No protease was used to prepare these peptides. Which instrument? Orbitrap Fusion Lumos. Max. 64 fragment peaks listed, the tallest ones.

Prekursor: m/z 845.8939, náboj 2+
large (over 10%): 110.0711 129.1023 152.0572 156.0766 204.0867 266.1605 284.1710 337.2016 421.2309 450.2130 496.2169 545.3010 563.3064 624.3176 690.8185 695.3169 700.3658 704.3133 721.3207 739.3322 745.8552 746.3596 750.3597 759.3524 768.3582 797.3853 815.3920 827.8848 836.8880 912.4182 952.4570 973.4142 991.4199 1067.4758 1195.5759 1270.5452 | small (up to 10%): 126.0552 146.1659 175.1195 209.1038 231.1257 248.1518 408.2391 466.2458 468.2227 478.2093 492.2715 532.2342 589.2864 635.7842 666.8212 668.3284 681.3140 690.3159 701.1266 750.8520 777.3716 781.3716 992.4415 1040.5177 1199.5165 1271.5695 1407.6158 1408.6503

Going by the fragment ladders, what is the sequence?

At charge 2+, a precursor m/z of 845.8939 gives a neutral mass of 1689.773 Da.

Reading the y ions from the C-terminus, with water plus a proton (19.018) as the start:
y1 156.0766: +137.0588 = H
y2 284.1710: +128.0944 = K
y3 421.2309: +137.0599 = H
y4 492.2715: +71.0406 = A
y5 563.3064: +71.0349 = A
y6 700.3658: +137.0594 = H
y7 815.3920: +115.0262 = D
y8 952.4570: +137.0650 = H
y9 1067.4758: +115.0188 = D
y10 1195.5759: +128.1001 = K
The whole peptide (MH+) lies 495.20 above the last y ion, matching unidentified residues

Stepping through the b ions from the N-terminus, beginning from a proton (1.007):
b 496.2169: +495.2096 = unidentified residues
b 624.3176: +128.1007 = K
b 739.3322: +115.0146 = D
b 991.4199: +252.0877 = a gap consistent with D + H
b 1199.5165: +208.0966 = a gap consistent with A + H
b 1270.5452: +71.0287 = A
b 1407.6158: +137.0706 = H
The whole peptide (MH+ - H2O) lies 265.15 above the last b ion, matching a gap consistent with H + K

Reading, N- to C-terminus: [495.2096]KDHDHAAHKH (unresolved stretches are given as masses).

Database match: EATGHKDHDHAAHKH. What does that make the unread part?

495.2096 Da is EATGH, whose residues add up to 495.208.
The whole peptide comes to 1689.772 Da, against 1689.773 measured.

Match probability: 0.99
Marked peaks: 768.3582 = b14++ | 836.8880 = precursor-H2O++ | 156.0766 = y1+ | 759.3524 = b14-H2O++ | 266.1605 = y2-H2O+ | 700.3658 = y6+ | 704.3133 = b13++ | 991.4199 = b9+ | 110.0711 = imm(H) | 284.1710 = y2+ | 952.4570 = y8+ | 1270.5452 = b12+ | 1067.4758 = y9+ | 721.3207 = b7-H2O+ | 421.2309 = y3+ | 496.2169 = b5+ | 973.4142 = b9-H2O+ | 739.3322 = b7+ | 746.3596 = y13++ iso1 | 815.3920 = y7+ | 797.3853 = y7-H2O+ | 745.8552 = y13++ | 1195.5759 = y10+ | 563.3064 = y5+ | 624.3176 = b6+ | 337.2016 = int AHK | 1407.6158 = b13+ | 492.2715 = y4+ | 468.2227 = y8-NH3++ | 1199.5165 = b11+ | 589.2864 = y10-H2O++ | 666.8212 = y11++ | 781.3716 = y14++ | 635.7842 = b12++ | 408.2391 = int AAHK | 478.2093 = b5-H2O+ | 209.1038 = int HA